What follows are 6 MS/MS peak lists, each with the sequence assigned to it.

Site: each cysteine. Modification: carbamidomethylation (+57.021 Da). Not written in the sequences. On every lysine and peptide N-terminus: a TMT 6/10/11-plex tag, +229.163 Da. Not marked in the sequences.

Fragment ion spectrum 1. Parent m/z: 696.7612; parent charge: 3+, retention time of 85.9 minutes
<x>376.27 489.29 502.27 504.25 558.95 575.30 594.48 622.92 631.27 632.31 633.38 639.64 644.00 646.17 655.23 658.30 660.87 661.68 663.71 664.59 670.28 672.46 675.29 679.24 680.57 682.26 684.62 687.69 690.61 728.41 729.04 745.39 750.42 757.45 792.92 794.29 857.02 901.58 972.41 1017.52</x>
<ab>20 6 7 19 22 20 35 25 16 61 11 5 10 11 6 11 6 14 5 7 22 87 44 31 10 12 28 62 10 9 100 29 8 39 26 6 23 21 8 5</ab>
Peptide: VGINHGPVIAGVIGAQK 0.99
PTMs: only the fixed ones | Matched intensity: 67% | Cleavages seen: 10 of 16 | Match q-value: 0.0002 | Residues whose order the peaks leave open: V1-H5, G6-V8
Ions assigned: 376.27 [y1], 502.27 [b8++], 504.25 [y2], 558.95 [b9++], 575.30 [y3], 594.48 [b10++], 622.92 [b11++], 632.31 [y4], 633.38 [y4 iso1], 660.87 [y12-H2O++], 670.28 [y12++], 672.46 [b12++], 728.41 [y5-NH3], 729.04 [b13++], 745.39 [y5], 750.42 [b5], 757.45 [b14++], 792.92 [b15++], 857.02 [b16++], 901.58 [y7], 972.41 [y8]

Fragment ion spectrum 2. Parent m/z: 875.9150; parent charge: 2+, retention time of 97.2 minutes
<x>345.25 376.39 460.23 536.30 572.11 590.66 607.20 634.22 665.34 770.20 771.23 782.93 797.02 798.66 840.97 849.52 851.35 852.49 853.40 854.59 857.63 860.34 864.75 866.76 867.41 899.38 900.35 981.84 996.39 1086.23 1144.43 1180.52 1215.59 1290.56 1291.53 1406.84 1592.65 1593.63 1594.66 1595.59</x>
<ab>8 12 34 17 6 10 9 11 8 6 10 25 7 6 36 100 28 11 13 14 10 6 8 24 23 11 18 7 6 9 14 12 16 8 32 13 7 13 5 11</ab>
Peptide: DDFYEWECK with an M+1 precursor 0.99
PTMs: only the fixed ones | Matched intensity: 25% | Cleavages seen: 8 of 8 | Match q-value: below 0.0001 | Residues whose order the peaks leave open: none
Ions assigned: 345.25 [b1], 376.39 [y1], 460.23 [b2], 536.30 [y2], 572.11 [y6++], 607.20 [b3], 665.34 [y3], 770.20 [b4], 851.35 [y4], 852.49 [y4 iso1], 899.38 [b5], 1290.56 [y7]

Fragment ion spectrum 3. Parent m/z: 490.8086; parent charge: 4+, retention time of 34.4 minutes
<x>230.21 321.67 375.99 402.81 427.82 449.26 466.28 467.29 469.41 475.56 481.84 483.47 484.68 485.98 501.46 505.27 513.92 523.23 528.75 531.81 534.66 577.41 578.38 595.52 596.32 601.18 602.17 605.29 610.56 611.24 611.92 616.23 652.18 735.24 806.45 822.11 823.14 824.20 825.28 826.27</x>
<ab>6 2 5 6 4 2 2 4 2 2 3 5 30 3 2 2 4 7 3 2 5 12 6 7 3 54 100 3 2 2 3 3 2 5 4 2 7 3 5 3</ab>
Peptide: YKFEEAKK with an M+1 precursor 0.90
PTMs: only the fixed ones | Matched intensity: 3% | Cleavages seen: 2 of 7 | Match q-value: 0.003 | Residues whose order the peaks leave open: Y1-F3, E5-K8
Ions assigned: 467.29 [y4++], 513.92 [b4++], 531.81 [y5++]

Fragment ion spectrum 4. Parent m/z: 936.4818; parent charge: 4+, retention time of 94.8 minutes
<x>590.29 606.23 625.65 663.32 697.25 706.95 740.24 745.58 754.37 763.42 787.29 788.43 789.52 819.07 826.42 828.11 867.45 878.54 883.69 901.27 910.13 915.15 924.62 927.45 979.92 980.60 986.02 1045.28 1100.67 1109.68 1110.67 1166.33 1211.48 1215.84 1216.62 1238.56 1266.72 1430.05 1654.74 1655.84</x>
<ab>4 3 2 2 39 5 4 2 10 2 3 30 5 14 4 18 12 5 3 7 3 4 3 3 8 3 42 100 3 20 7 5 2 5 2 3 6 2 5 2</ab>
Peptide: TASTPTPPQTGGSLEPQPN[Deamidated]GESPQVAVIIRPDDR 0.85
PTMs: deamidation on N19 | Matched intensity: 80% | Cleavages seen: 8 of 33 | Residues whose order the peaks leave open: T1-T4, P5-T6, P7-Q9, G11-S13, P16-N19, G20-R34
Ions assigned: 590.29 [b4], 697.25 [y19+++], 740.24 [y20+++], 754.37 [y6-NH3], 788.43 [b6], 789.52 [b6 iso1], 826.42 [y15++], 828.11 [b15++], 867.45 [b7-H2O or y7-NH3], 878.54 [y25+++], 979.92 [b18-H2O++ or y28-H2O+++], 986.02 [y28+++], 1045.28 [y19++], 1100.67 [y20-H2O++], 1109.68 [y20++], 1166.33 [y21++], 1211.48 [b10], 1266.72 [y24++], 1654.74 [b15], 1655.84 [b15 iso1]

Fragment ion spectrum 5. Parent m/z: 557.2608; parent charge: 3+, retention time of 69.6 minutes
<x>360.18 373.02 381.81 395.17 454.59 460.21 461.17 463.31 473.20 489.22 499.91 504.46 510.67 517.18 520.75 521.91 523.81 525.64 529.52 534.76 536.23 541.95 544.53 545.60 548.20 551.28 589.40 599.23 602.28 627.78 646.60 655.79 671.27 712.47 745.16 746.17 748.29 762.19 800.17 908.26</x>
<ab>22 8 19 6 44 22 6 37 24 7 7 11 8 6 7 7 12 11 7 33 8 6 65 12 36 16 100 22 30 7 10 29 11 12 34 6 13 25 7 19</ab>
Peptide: N[Deamidated]GDIDYCELNAR 0.95
PTMs: deamidation on N1 | Matched intensity: 52% | Cleavages seen: 8 of 11 | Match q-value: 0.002 | Residues whose order the peaks leave open: N1-D3, N10-A11
Ions assigned: 360.18 [y3], 381.81 [y6++], 454.59 [b6++], 463.31 [y7++], 473.20 [y4], 489.22 [a3], 517.18 [b3], 520.75 [y8++], 525.64 [b7-H2O++], 534.76 [b7++], 551.28 [precursor-H2O+++], 599.23 [b8++], 602.28 [y5], 655.79 [b9++], 745.16 [b5], 746.17 [b5 iso1], 748.29 [b11++], 762.19 [y6], 908.26 [b6]

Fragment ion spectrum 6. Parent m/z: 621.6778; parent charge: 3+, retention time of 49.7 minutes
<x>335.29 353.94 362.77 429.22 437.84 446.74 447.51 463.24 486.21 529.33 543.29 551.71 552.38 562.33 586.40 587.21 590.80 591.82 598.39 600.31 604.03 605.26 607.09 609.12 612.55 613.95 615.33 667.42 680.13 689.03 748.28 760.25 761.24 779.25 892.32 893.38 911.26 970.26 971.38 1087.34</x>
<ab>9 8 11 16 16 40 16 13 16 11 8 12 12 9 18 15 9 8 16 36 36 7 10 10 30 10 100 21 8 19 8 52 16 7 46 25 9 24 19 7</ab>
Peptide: IADCAPLPAHTPTLR with an M+1 precursor 0.99
PTMs: only the fixed ones | Matched intensity: 53% | Cleavages seen: 4 of 14 | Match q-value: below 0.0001 | Residues whose order the peaks leave open: I1-D3, C4-A5, P6-L7, P8-T11, P12-R15
Ions assigned: 437.84 [y8-H2O++], 446.74 [y8++], 486.21 [y4], 529.33 [b3], 551.71 [y10++], 615.33 [precursor-H2O+++], 667.42 [y12++], 689.03 [b11++ or b4], 760.25 [b5 or y14++], 892.32 [y8], 893.38 [y8 iso1], 970.26 [b7], 971.38 [b7 iso1]

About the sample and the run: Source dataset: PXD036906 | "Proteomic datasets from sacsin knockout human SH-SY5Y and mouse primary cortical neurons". Sampled organism(s): Mus musculus. enzyme=trypsin. Fragmented using CID. The fragment scans are low resolution (about ±0.5 m/z).